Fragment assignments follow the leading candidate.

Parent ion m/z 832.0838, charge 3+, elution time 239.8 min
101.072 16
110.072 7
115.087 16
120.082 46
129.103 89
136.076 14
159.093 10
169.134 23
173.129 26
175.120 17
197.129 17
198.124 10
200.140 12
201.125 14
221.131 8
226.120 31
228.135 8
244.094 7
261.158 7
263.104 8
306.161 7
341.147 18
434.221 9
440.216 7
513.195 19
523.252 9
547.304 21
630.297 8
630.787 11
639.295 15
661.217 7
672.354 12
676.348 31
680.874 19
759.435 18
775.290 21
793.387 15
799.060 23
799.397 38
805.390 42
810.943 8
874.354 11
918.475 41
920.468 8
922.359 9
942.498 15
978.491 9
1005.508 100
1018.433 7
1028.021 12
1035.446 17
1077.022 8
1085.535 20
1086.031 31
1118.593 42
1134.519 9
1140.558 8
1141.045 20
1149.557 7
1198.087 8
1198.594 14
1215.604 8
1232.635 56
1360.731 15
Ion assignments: {"101.072": "imm Q", "120.082": "imm F", "169.134": "a2", "173.129": "int LS-CO", "175.120": "y1", "197.129": "b2", "198.124": "int PQ-CO", "200.140": "int NL-CO", "201.125": "int LS", "226.120": "int PQ", "228.135": "int NL", "244.094": "int QD", "263.104": "int DF", "306.161": "y2", "341.147": "int PQD", "434.221": "y3", "440.216": "b4", "513.195": "int PQDGD", "547.304": "y4", "672.354": "y11-NH3++", "676.348": "y5", "680.874": "y11++", "799.060": "y20+++", "799.397": "y20+++ iso1", "805.390": "y6", "810.943": "y13++", "874.354": "b8", "918.475": "y7", "1005.508": "y8", "1028.021": "y17++", "1077.022": "y18-NH3++", "1085.535": "y18++", "1086.031": "b19-H2O++", "1118.593": "y9", "1134.519": "b10", "1140.558": "y19-H2O++", "1141.045": "y19-NH3++", "1149.557": "y19++", "1198.087": "y20++", "1198.594": "y20++ iso1", "1215.604": "y10-NH3", "1232.635": "y10", "1360.731": "y11"}
Sequence: VPQDGDFDFLKNLSLEELQMR
Confidence: 99%
Modified residues: none | Elemental formula: C110H172N28O36S | Calculated monoisotopic mass: 2493.2210 Da | Error: +3.4 ppm | Bonds covered: 16 of 20 | Source protein: Serine/threonine-protein kinase 3 (STK3, Q13188) | Location: 431-451 | Protein's organism: Homo sapiens | Order not shown by the fragments: G5-D8, F9-L10

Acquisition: This sample is of Homo sapiens origin. Sample details: material: cell line; strain: OVCA433. Proteolytic enzyme: trypsin. Fragmentation was done with HCD.